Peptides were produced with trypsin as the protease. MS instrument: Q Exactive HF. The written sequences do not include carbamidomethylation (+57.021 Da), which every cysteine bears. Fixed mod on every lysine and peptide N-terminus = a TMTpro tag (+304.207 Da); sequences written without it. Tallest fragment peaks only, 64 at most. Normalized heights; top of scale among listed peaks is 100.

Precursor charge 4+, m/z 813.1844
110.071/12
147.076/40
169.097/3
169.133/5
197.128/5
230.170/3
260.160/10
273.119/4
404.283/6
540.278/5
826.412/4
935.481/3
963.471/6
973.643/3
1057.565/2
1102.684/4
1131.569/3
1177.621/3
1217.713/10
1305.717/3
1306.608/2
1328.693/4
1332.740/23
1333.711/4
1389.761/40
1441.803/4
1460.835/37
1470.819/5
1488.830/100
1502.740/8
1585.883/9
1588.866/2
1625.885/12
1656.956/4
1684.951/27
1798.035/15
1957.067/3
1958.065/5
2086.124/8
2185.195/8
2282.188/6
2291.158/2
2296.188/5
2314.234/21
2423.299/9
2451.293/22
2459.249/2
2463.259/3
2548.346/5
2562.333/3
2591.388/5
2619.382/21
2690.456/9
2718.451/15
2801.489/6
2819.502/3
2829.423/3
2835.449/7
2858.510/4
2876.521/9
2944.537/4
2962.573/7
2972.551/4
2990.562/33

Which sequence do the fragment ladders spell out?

The precursor ion at m/z 813.1844 carries charge 4+, so its neutral mass is 3248.708 Da.

The b ladder begins at 1.007 (a proton) and is read from the N-terminus:
b1 404.283: +403.276 = V with the terminal +304.21
b3 973.643: +569.360 = a gap that fits H + K(+304.21) (order open)
b4 1102.684: +129.041 = E
b5 1217.713: +115.029 = D
b6 1332.740: +115.027 = D
b7 1389.761: +57.021 = G
b8 1488.830: +99.069 = V
b9 1585.883: +97.053 = P
b10 1684.951: +99.068 = V
b11 1798.035: +113.084 = L/I
b12 1958.065: +160.030 = C(+57.02)
b13 2086.124: +128.059 = Q
b14 2185.195: +99.071 = V
b15 2314.234: +129.039 = E
b16 2451.293: +137.059 = H
b17 2548.346: +97.053 = P
b18 2619.382: +71.036 = A
b19 2718.451: +99.069 = V
b20 2819.502: +101.051 = T
b21 2876.521: +57.019 = G
b22 2990.562: +114.041 = N
Mass difference, last b ion to MH+ minus H2O: 241.14 = a gap that fits L/I + Q (order open)

Combined: V<569.360>EDDGVPVLCQVEHPAVTGN<241.14>. These steps give only the mass of each gap. I and L are not distinguished.

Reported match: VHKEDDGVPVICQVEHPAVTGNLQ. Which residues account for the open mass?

569.360 Da is HK(tmtpro), whose residues add up to 569.361.
241.14 Da is LQ, whose residues add up to 241.143.
Whole peptide: calculated 3248.711 Da, measured 3248.708.

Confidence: high
Annotation:
- 110.071: Imm-H
- 147.076: y1
- 169.097: PA internal
- 169.133: VP-CO internal
- 197.128: VP internal
- 260.160: y2
- 273.119: TGN internal
- 404.283: b1
- 540.278: PAVTGN internal
- 973.643: b3
- 1102.684: b4
- 1217.713: b5
- 1332.740: b6
- 1389.761: b7
- 1460.835: a8
- 1470.819: b8-H2O
- 1488.830: b8
- 1585.883: b9
- 1656.956: a10
- 1684.951: b10
- 1798.035: b11
- 1958.065: b12
- 2086.124: b13
- 2185.195: b14
- 2314.234: b15
- 2423.299: a16
- 2451.293: b16
- 2548.346: b17
- 2591.388: a18
- 2619.382: b18
- 2690.456: a19
- 2718.451: b19
- 2801.489: b20-H2O
- 2819.502: b20
- 2829.423: y23-NH3
- 2858.510: b21-H2O
- 2876.521: b21
- 2962.573: a22
- 2972.551: b22-H2O
- 2990.562: b22